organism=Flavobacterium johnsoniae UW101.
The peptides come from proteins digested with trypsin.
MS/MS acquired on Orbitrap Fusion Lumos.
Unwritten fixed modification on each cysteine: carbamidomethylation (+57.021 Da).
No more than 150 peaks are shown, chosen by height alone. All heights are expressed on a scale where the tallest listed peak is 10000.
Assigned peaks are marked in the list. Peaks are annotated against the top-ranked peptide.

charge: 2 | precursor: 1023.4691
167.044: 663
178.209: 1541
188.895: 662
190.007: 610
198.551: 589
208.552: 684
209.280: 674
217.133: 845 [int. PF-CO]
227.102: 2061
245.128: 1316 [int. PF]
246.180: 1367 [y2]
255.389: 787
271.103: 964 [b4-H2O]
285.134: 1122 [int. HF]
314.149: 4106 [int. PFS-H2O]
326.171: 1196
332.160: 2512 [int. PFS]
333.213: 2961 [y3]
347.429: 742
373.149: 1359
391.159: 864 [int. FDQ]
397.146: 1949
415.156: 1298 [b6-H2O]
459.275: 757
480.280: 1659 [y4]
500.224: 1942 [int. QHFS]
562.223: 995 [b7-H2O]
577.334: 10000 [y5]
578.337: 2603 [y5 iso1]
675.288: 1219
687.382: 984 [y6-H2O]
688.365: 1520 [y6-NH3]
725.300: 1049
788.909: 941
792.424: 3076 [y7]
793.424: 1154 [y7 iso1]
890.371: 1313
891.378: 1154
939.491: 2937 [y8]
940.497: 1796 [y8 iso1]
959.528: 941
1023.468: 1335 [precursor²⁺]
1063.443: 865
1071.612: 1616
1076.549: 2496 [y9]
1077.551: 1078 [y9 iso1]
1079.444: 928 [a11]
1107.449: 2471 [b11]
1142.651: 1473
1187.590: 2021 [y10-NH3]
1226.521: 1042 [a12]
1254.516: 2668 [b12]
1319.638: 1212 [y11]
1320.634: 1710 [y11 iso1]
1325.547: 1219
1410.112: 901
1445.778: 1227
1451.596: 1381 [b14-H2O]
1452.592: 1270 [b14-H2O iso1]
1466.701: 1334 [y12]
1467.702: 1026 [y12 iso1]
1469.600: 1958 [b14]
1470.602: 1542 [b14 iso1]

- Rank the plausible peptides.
  SGSGSGFFDQHFSQPFSVK
Confidence: 99%

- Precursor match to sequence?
  Theory gives m/z 1023.4712; the error is then -2.1 ppm.

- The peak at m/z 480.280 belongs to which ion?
  The peak at m/z 480.280 is assigned to y4, which represents the last 4 residues (FSVK), charge 1+.